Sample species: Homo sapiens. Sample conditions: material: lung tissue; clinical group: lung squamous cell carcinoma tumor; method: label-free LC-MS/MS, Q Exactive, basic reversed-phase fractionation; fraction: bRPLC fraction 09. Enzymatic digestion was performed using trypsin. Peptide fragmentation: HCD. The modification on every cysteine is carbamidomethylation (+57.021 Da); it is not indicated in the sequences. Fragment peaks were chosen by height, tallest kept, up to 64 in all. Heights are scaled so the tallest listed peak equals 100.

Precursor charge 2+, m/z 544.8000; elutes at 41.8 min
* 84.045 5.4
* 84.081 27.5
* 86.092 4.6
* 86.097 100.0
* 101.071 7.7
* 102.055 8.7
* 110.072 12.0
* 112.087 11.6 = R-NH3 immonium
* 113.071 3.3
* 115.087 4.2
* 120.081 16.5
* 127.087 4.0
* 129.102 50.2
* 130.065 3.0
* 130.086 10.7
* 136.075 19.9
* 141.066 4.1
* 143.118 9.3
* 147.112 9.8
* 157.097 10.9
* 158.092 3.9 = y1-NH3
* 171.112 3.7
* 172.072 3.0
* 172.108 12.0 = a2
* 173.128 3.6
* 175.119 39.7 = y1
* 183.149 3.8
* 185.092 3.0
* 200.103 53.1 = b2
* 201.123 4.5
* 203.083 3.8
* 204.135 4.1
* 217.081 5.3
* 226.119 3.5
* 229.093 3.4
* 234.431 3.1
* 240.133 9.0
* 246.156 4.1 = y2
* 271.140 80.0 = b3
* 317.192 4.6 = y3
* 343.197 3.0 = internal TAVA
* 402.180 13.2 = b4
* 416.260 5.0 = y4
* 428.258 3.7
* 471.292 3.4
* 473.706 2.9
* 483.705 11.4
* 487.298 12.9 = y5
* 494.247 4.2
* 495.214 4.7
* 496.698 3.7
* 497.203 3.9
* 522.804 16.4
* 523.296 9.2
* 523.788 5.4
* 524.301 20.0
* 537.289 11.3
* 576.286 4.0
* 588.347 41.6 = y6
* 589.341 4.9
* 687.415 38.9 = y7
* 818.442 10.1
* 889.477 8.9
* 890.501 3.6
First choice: [Carbamyl]-GVAMVTAVAAR
Chance of being right: 99%
Next best: none close
Precursor mass error: +4.3 ppm; Bond coverage: 9 of 10; Protein: Hexokinase-3 (HK3, P52790); Observed mass: 1087.585 Da; Stretches of unproven order: G1-V2